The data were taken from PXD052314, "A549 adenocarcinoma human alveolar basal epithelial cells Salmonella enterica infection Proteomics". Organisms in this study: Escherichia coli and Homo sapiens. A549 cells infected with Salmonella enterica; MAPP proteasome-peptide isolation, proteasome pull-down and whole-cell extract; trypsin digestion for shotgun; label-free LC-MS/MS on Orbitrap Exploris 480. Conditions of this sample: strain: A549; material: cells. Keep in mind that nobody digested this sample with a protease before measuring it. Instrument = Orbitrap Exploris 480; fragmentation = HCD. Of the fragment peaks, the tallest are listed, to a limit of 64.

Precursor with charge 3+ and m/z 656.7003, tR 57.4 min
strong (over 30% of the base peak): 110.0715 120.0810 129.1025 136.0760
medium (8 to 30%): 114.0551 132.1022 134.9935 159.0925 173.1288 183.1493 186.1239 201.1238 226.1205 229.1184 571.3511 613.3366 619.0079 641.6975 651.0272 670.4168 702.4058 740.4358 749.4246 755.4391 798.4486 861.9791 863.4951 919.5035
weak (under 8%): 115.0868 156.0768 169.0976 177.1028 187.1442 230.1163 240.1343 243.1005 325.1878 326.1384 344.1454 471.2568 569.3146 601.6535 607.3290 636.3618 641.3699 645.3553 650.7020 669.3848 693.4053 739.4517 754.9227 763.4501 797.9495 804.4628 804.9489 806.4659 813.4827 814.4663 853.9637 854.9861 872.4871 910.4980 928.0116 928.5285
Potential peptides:
* [Acetyl]-AETVADTRRLITKPQNL [99%]
Mods: acetylation on the N-terminus | Error: -0.5 ppm | Share of listed intensity explained: 25% | Cleavages seen: 10 of 16 | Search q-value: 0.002 | From protein: Sorting nexin-3 (SNX3, O60493) | Position in protein: 2-18 | Organism: Homo sapiens | Residues the ladder does not order: A5-D6, T7-L10, I11-K13
Peak labels:
b1	114.06
y1	132.10
y2-NH3	229.12
b2	243.10
b3-H2O	326.14
b3	344.15
y4	471.26
parent-H2O^3	650.70
parent-NH3^3	651.03
y11^2	670.42
b13^2	749.42
y13^2	763.45
b14^2	797.95
b14^2 M+1	798.45
y14-NH3^2	804.46
y7	813.48
y15-NH3^2	854.99
b15^2	861.98
y15^2	863.50
y16-NH3^2	919.50